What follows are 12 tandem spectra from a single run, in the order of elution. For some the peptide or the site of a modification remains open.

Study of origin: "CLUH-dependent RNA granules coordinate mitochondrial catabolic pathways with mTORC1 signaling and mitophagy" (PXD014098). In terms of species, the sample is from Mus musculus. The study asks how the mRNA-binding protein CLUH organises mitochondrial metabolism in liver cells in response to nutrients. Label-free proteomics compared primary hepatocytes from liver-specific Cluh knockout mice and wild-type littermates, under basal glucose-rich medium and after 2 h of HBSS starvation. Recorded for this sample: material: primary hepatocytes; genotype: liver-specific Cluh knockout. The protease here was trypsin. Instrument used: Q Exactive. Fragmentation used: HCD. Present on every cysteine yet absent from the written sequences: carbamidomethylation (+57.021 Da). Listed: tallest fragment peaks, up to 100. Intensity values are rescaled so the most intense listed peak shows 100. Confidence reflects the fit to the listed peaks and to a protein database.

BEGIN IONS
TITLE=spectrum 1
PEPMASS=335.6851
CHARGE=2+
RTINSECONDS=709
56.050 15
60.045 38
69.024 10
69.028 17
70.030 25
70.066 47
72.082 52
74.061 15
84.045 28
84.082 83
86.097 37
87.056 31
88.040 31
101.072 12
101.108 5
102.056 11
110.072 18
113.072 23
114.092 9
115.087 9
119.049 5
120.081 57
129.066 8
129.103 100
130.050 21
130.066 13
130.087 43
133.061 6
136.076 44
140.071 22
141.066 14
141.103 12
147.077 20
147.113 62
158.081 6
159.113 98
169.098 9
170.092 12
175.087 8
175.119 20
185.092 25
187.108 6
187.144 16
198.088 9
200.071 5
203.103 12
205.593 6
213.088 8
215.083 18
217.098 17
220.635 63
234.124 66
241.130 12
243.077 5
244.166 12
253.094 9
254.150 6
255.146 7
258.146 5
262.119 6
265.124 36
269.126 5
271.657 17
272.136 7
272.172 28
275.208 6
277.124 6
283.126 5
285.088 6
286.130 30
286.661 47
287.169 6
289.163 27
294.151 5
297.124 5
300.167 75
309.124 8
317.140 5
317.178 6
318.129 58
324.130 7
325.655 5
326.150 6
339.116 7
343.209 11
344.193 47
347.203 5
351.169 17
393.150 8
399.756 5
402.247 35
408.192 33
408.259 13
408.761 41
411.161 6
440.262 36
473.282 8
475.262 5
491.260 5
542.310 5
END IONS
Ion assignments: 175.119 [y1 +R], 289.163 [y2 +N], 402.247 [y3 +L], 473.282 [y4 +A], 542.310 [y5 +S[Dehydrated]], 271.657 [y5^2+], 300.167 [y6^2+ +G], 129.066 [b2 +AG], 198.088 [b3 +S[Dehydrated]], 269.126 [b4 +A], 272.136 [y2-17], 101.072 [a2], 170.092 [a3], 241.130 [a4], 86.097 [Imm-L/I], 87.056 [Imm-N]
Sequence: AGS[Dehydrated]ALNR
Estimated confidence: possible, 40%
Other contenders: -

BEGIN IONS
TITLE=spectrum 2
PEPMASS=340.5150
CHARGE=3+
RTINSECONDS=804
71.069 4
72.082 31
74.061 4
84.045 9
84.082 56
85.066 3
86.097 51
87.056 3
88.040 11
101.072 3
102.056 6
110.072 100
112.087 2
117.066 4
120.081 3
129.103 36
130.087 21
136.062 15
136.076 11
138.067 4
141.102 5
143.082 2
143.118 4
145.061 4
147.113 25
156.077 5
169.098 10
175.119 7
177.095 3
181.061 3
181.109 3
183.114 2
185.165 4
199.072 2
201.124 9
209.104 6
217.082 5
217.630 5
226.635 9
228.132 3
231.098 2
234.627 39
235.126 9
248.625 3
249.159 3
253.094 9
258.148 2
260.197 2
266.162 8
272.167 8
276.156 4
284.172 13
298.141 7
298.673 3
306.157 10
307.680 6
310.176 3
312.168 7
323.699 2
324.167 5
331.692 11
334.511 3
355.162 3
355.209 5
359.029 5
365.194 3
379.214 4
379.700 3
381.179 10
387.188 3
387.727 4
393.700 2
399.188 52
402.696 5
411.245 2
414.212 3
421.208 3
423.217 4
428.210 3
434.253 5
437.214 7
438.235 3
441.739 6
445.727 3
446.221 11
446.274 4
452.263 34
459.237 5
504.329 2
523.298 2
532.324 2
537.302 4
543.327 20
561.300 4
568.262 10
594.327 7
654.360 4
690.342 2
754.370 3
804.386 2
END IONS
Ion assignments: 147.113 [y1 +K], 74.061 [y1^2+], 284.172 [y2 +H], 355.209 [y3 +A], 452.263 [y4 +P], 226.635 [y4^2+], 523.298 [y5 +A], 169.098 [b2 +PA], 298.141 [b3 +E], 399.188 [b4 +T], 129.103 [y1-18], 130.087 [y1-17], 266.162 [y2-18], 434.253 [y4-18], 381.179 [b4-18], 141.102 [a2], 334.511 [p-17^3+], 306.157 [internal PAH], 84.045 [Imm-E-18], 84.082 [Imm-K-17], 102.056 [Imm-E], 110.072 [Imm-H]
Sequence: PAETPAPAHK via the M+1 peak
Estimated confidence: probable, 90%
Other contenders: -
Modifications: none
Formula: C45H71N13O14
Calculated mass: 1017.5243 Da
Matched intensity: 47%
Cleavages seen: 8 of 9
Order taken from the database: P1-A2

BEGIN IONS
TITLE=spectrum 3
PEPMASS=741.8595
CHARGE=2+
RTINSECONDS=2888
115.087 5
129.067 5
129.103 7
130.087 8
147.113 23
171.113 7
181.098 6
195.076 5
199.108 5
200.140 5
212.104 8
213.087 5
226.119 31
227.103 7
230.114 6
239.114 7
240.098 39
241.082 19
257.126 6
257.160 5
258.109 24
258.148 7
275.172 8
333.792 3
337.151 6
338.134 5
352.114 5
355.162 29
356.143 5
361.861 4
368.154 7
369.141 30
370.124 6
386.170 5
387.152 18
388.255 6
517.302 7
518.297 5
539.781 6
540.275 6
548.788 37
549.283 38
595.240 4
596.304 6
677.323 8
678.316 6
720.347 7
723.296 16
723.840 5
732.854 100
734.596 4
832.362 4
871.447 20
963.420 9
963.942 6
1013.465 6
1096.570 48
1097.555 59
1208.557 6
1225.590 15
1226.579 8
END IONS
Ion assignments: 147.113 [y1 +K], 275.172 [y2 +Q], 388.255 [y3 +L], 517.302 [y4 +E], 871.447 [y7 +EPQ], 1096.570 [y9 +PQ], 548.788 [y9^2+], 258.109 [b2 +QQ[Deamidated]], 387.152 [b3 +E], 1208.557 [b10], 129.103 [y1-18], 130.087 [y1-17], 257.160 [y2-18], 258.148 [y2-17], 539.781 [y9-18^2+], 540.275 [y9-17^2+], 240.098 [b2-18], 241.082 [b2-17], 369.141 [b3-18], 370.124 [b3-17], 595.240 [b5-17], 723.296 [b6-18], 230.114 [a2], 732.854 [p-18^2+], 199.108 [internal EP-28], 226.119 [internal PQ], 227.103 [internal EP], 337.151 [internal EPQ-18], 338.134 [internal Q[Deamidated]EP-18], 355.162 [internal EPQ], 356.143 [internal Q[Deamidated]EP], 596.304 [internal PQELQ]
Sequence: QQ[Deamidated]EPQEPQELQK
Estimated confidence: likely, 75%
Other contenders: Q[Deamidated]QEPQEPQELQK, unlikely, 25%
The fragments leave the site open.
Protein match: Interferon alpha-inducible protein 27-like protein 2B (Ifi27l2b, Q8VC49)

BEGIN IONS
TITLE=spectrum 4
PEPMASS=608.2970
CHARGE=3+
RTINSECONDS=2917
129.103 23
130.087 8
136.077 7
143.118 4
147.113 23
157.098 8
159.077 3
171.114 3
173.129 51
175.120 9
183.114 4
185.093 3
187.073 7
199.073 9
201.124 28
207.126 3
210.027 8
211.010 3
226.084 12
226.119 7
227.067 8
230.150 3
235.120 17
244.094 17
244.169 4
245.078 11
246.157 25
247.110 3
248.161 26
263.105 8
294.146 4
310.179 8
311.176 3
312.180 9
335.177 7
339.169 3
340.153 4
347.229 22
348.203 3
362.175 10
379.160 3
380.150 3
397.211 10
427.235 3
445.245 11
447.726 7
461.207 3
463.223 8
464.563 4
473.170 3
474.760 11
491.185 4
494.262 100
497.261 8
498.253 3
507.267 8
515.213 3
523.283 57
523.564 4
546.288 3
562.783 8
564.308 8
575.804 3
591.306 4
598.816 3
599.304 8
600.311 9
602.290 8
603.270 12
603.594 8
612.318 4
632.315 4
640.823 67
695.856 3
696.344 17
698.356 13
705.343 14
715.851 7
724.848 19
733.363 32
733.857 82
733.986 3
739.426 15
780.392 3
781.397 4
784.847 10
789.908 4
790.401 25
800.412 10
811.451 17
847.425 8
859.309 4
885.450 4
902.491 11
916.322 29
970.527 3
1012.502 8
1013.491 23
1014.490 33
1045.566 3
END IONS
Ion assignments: 147.113 [y1 +K], 335.177 [y3 +GM], 447.726 [y7^2+], 497.261 [y8^2+ +V], 562.783 [y9^2+ +M], 612.318 [y10^2+ +V], 640.823 [y11^2+ +G], 705.343 [y12^2+ +Q[Deamidated]], 733.857 [y13^2+ +G], 790.401 [y14^2+ +L], 847.425 [y15^2+ +N], 244.094 [b2 +EN], 129.103 [y1-18], 130.087 [y1-17], 632.315 [y11-17^2+], 696.344 [y12-18^2+], 724.848 [y13-18^2+], 781.397 [y14-18^2+], 226.084 [b2-18], 227.067 [b2-17], 339.169 [b3-18], 340.153 [b3-17], 602.290 [p-18^3+]
Sequence: ENLGQ[Deamidated]GVMVHRHEGMK
Estimated confidence: confident, 99%
Other contenders: -
Modifications: deamidation on Q5
Formula: C75H123N25O24S2
Calculated mass: 1821.8614 Da
Matched intensity: 31%
Cleavages seen: 11 of 15
Protein match: Epoxide hydrolase 1 (Ephx1, Q9D379)
Order taken from the database: H10-E13, G14-M15

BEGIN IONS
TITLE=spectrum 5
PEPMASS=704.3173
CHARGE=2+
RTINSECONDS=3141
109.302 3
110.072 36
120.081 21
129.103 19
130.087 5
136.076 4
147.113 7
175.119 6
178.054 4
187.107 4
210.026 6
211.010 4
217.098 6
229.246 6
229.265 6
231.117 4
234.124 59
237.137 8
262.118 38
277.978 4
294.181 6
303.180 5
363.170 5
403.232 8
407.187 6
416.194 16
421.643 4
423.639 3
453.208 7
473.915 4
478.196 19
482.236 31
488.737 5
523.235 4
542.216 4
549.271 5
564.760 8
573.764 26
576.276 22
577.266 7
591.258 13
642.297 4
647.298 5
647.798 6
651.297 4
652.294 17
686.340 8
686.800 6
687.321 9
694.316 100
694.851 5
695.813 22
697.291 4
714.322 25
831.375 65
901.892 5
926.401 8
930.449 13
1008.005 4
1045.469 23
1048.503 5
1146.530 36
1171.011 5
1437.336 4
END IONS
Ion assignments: no ion series assigned
Sequence: unidentified

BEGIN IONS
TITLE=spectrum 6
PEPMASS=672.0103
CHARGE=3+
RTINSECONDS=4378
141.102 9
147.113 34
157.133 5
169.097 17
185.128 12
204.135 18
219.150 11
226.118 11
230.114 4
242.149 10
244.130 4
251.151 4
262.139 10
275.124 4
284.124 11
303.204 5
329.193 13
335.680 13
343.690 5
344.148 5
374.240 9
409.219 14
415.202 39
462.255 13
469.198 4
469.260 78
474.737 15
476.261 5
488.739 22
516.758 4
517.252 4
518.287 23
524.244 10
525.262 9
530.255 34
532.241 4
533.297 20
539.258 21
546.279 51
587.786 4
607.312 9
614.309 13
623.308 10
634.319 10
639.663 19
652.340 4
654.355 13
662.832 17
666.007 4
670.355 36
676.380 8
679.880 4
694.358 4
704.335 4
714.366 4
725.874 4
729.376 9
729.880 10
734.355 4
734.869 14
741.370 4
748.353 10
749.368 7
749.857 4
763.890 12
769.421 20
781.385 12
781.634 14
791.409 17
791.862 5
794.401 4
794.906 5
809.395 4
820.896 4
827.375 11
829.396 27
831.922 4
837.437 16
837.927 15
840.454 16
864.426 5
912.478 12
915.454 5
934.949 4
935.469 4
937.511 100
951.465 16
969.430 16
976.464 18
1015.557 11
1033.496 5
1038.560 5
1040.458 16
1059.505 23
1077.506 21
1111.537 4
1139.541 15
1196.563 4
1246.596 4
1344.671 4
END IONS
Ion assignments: 147.113 [y1 +K], 262.139 [y2 +D], 462.255 [y4 +SL], 533.297 [y5 +A], 670.355 [y6 +H], 335.680 [y6^2+], 769.421 [y7 +V], 840.454 [y8 +A], 937.511 [y9 +P], 469.260 [y9^2+], 1038.560 [y10 +T], 734.869 [y14^2+], 915.454 [y17^2+ +SHH], 634.319 [y18^3+ +A], 185.128 [b2 +LA], 409.219 [b4 +SH], 546.279 [b5 +H], 714.366 [b7 +PA], 829.396 [b8 +D], 415.202 [b8^2+], 976.464 [b9 +F], 488.739 [b9^2+], 1077.506 [b10 +T], 539.258 [b10^2+], 587.786 [b11^2+ +P], 623.308 [b12^2+ +A], 1344.671 [b13 +V], 741.370 [b14^2+ +H], 244.130 [y2-18], 652.340 [y6-18], 725.874 [y14-18^2+], 794.401 [y15-18^2+], 1059.505 [b10-18], 530.255 [b10-18^2+], 157.133 [a2], 518.287 [a5], 666.007 [p-18^3+], 141.102 [internal PA-28], 169.097 [internal PA], 275.124 [internal HH], 284.124 [internal PAD], 476.261 [internal PAVHA], 532.241 [internal PADFT], 794.906 [y15-18^2+ 13C]
Sequence: LASHHPADFTPAVHASLDK
Estimated confidence: confident, 99%
Other contenders: -
Modifications: none
Formula: C90H136N26O27
Calculated mass: 2013.0068 Da
Matched intensity: 61%
Cleavages seen: 15 of 18
Order taken from the database: S3-H4, P6-A7, S16-L17

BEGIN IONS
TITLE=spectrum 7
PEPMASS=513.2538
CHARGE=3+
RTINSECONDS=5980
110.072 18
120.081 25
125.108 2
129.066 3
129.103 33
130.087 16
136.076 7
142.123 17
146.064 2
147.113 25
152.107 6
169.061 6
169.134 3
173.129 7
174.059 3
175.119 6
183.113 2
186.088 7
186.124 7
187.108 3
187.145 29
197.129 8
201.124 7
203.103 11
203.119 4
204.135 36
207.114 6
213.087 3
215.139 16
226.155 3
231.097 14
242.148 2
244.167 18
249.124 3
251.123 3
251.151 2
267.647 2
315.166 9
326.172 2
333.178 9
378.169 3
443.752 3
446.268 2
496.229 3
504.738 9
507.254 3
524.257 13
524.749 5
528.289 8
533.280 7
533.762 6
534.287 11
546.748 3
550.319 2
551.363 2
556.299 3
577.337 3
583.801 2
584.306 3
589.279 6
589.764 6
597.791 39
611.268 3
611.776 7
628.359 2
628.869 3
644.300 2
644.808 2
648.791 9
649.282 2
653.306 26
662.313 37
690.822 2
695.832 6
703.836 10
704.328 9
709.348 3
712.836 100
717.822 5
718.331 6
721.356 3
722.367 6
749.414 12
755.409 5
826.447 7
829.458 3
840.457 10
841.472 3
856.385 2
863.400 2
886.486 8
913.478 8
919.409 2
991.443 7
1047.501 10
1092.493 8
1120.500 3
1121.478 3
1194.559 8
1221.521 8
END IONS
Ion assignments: 147.113 [y1 +K], 204.135 [y2 +G], 333.178 [y3 +E], 1047.501 [y8], 524.257 [y8^2+], 597.791 [y9^2+ +F], 662.313 [y10^2+ +E], 712.836 [y11^2+ +T], 215.139 [b2 +IT], 1092.493 [b8], 546.748 [b8^2+], 129.103 [y1-18], 130.087 [y1-17], 186.124 [y2-18], 187.108 [y2-17], 315.166 [y3-18], 589.279 [y9-17^2+], 653.306 [y10-18^2+], 703.836 [y11-18^2+], 704.328 [y11-17^2+], 197.129 [b2-18], 326.172 [b3-18], 187.145 [a2], 507.254 [p-18^3+], 203.103 [internal TE-28], 213.087 [internal TE-18], 231.097 [internal TE], 378.169 [internal TEF], 110.072 [Imm-H], 120.081 [Imm-F]
Sequence: ITEFCHR[Deamidated]FLEGK
Estimated confidence: unlikely, 30%
Other contenders: -

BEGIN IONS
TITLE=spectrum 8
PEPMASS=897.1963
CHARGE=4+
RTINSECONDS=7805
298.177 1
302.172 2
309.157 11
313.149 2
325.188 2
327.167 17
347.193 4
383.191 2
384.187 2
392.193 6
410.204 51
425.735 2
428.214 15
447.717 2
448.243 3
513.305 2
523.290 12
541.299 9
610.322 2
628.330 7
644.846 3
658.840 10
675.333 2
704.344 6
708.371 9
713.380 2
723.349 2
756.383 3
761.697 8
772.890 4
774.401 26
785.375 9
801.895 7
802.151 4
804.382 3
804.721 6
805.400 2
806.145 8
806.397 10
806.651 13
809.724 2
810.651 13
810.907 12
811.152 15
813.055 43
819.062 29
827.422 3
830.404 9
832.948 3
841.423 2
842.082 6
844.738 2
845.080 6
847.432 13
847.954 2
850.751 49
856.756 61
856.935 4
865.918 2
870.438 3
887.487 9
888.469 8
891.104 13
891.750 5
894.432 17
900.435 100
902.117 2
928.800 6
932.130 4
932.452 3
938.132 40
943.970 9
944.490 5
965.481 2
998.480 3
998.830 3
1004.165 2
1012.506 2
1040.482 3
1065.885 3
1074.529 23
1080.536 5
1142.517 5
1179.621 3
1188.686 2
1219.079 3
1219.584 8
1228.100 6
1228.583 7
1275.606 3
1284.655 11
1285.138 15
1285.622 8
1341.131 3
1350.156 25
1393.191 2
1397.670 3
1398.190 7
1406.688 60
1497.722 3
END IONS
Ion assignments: 347.193 [y3 +ISQ], 448.243 [y4 +T], 774.401 [y7 +PTQ], 887.487 [y8 +L], 425.735 [b8^2+], 1179.621 [b11 +ISE], 658.840 [b12^2+ +H], 708.371 [b13^2+ +V], 772.890 [b14^2+ +E], 830.404 [b15^2+ +D], 865.918 [b16^2+ +A], 894.432 [b17^2+ +G], 943.970 [b18^2+ +V], 1012.506 [b19^2+ +H], 675.333 [b19^3+], 704.344 [b20^3+ +S], 723.349 [b21^3+ +G], 761.697 [b22^3+ +D], 785.375 [b23^3+ +A], 1228.100 [b24^2+ +T], 819.062 [b24^3+], 856.756 [b25^3+ +L], 1350.156 [b26^2+ +M], 900.435 [b26^3+], 1406.688 [b27^2+ +L], 938.132 [b27^3+], 1004.165 [b29^3+ +PT], 1080.536 [b31^3+ +QT], 756.383 [y7-18], 841.423 [y16-18^2+], 856.935 [b16-18^2+], 1219.079 [b24-18^2+], 1219.584 [b24-17^2+], 1275.606 [b25-18^2+], 1341.131 [b26-18^2+], 1397.670 [b27-18^2+], 1398.190 [b27-17^2+], 302.172 [internal TIS], 309.157 [internal PTQ-18], 327.167 [internal PTQ], 428.214 [internal PTQT], 541.299 [internal PTQTI], 628.330 [internal PTQTIS]
Sequence: EGRVISHAISEHVEDAGVHSGDATLMLPTQTISQ
Estimated confidence: confident, 99%
Other contenders: -
Modifications: none
Formula: C151H245N45O54S
Calculated mass: 3584.7529 Da
Matched intensity: 55%
Cleavages seen: 21 of 33
Protein match: Carbamoyl-phosphate synthase [ammonia], mitochondrial (Cps1, Q8C196)
Order taken from the database: E1-A8, I9-E11, P28-T29, I32-Q34

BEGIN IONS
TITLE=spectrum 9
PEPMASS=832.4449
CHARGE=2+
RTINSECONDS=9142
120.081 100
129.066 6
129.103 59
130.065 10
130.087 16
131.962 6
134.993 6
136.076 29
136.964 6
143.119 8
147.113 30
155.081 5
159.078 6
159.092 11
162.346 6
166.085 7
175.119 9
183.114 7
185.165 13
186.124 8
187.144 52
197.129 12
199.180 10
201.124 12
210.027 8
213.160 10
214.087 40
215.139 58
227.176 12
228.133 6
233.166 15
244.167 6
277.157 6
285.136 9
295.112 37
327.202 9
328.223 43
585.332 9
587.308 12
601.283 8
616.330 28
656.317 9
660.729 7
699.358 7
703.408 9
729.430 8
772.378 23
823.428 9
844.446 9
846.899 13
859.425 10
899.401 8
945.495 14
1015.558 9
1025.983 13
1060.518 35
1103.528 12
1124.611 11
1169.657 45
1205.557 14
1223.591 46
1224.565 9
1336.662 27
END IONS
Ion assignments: 147.113 [y1 +K], 616.330 [y6], 844.446 [y8 +N[Deamidated]L], 945.495 [y9 +T], 1060.518 [y10 +D], 1223.591 [y11 +Y], 1336.662 [y12 +L], 215.139 [b2 +TI], 328.223 [b3 +I], 129.103 [y1-18], 130.087 [y1-17], 201.124 [y2-17], 1205.557 [y11-18], 197.129 [b2-18], 187.144 [a2], 823.428 [p-18^2+], 136.076 [Imm-Y]
Sequence: TIILYDTN[Deamidated]LPDVSAK
Estimated confidence: probable, 95%
Other contenders: -
Modifications: deamidation on N8
Formula: C75H122N16O26
Calculated mass: 1662.8716 Da
Matched intensity: 45%
Cleavages seen: 8 of 14
Protein match: Ketohexokinase (Khk, P97328)
Order taken from the database: T1-I2, N8-L9, P10-A14

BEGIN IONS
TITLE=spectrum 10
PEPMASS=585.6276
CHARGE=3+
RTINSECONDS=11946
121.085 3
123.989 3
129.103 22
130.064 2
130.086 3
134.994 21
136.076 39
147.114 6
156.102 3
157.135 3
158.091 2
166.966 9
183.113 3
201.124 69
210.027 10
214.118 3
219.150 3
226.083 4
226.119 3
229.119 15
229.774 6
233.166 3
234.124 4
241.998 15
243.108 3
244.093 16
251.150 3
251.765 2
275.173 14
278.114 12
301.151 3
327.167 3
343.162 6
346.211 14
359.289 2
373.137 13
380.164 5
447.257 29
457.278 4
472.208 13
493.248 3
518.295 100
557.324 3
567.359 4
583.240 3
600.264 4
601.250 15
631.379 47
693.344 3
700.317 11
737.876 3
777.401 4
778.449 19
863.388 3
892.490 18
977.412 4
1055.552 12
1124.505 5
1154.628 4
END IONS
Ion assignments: 147.114 [y1 +K], 275.173 [y3 +GA], 346.211 [y4 +A], 447.257 [y5 +T], 518.295 [y6 +A], 631.379 [y7 +L], 778.449 [y8 +F], 892.490 [y9 +N], 1055.552 [y10 +Y], 1154.628 [y11 +V], 229.119 [b2 +DI], 343.162 [b3 +N], 472.208 [b4 +Q[Deamidated]], 601.250 [b5 +E], 700.317 [b6 +V], 863.388 [b7 +Y], 1124.505 [b9 +NF], 129.103 [y1-18], 130.086 [y1-17], 583.240 [b5-18], 201.124 [a2], 244.093 [internal NQ[Deamidated]], 278.114 [internal YN], 301.151 [internal ATAG], 373.137 [internal NQ[Deamidated]E], 136.076 [Imm-Y]
Sequence: DINQ[Deamidated]EVYNFLATAGAK
Estimated confidence: probable, 95%
Other contenders: -
Modifications: deamidation on Q4
Formula: C78H119N19O27
Calculated mass: 1753.8523 Da
Matched intensity: 78%
Cleavages seen: 13 of 15
Protein match: Aconitate hydratase, mitochondrial (Aco2, Q99KI0)
Order taken from the database: D1-I2, G14-A15

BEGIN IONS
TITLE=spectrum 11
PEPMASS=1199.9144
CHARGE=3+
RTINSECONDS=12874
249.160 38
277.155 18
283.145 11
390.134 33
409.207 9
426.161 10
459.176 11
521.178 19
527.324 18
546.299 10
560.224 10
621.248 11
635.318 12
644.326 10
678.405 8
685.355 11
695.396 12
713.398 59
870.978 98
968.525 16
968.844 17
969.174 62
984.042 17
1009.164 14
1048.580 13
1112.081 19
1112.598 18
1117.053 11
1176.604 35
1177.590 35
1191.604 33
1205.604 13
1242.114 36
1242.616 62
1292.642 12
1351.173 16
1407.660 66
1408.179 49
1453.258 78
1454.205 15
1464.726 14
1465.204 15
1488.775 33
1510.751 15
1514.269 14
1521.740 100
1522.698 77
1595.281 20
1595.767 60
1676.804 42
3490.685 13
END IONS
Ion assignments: 409.207 [y3 +YIN], 527.324 [b5], 713.398 [b6 +W], 644.326 [b11^2+], 870.978 [b15^2+], 1112.081 [b19^2+], 1176.604 [b20^2+ +E], 1242.114 [b21^2+ +M], 1292.642 [b22^2+ +T], 1407.660 [b24^2+ +DD], 1521.740 [b26^2+ +LD], 1595.281 [b27^2+ +F], 1676.804 [b28^2+ +Y], 695.396 [b6-18], 635.318 [b11-18^2+], 685.355 [b12-17^2+], 459.176 [internal DDLD], 1242.616 [b21^2+ 13C]
Sequence: ALVDKWPDFNTVVVRPQEQEMTDDLDFYIN
Estimated confidence: probable, 90%
Other contenders: -
Modifications: none
Formula: C162H241N39O52S
Calculated mass: 3596.7134 Da
Matched intensity: 44%
Cleavages seen: 12 of 29
Protein match: Glycine N-acyltransferase (Glyat, Q91XE0)
Order taken from the database: A1-K5, P7-T11, V12-R15, P16-Q19, L25-D26, I29-N30

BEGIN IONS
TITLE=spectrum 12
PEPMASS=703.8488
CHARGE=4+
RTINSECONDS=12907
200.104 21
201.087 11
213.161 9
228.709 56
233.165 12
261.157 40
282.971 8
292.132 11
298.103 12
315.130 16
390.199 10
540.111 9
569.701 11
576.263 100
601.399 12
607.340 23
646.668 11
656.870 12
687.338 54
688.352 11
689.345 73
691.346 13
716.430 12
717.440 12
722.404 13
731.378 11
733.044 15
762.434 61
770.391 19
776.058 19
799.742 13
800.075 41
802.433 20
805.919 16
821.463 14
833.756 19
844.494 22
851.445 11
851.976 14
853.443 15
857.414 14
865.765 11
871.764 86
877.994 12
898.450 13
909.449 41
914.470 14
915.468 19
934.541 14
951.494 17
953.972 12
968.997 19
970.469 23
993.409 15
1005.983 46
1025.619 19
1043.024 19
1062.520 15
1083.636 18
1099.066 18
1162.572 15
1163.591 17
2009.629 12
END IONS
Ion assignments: 261.157 [y2 +NK], 390.199 [y3 +E], 576.263 [y5 +GE], 689.345 [y6 +L], 802.433 [y7 +L], 762.434 [y14^2+], 968.997 [y17^2+ +FE[Cation:Na]D], 1099.066 [y19^2+ +LF], 733.044 [y19^3+], 1163.591 [y20^2+ +E], 776.058 [y20^3+], 799.742 [y21^3+ +A], 871.764 [y23^3+ +DT], 200.104 [b2 +AQ], 315.130 [b3 +D], 970.469 [b17^2+], 1005.983 [b18^2+ +A], 1062.520 [b19^2+ +L], 298.103 [b3-17], 201.087 [internal AE]
Sequence: AQDTAELFFEDVRLPANALLGEENK + a sodium ion in place of a proton (+21.982 Da) (site open)
Estimated confidence: probable, 90%
Other contenders: -
Protein match: Long-chain specific acyl-CoA dehydrogenase, mitochondrial (Acadl, P51174)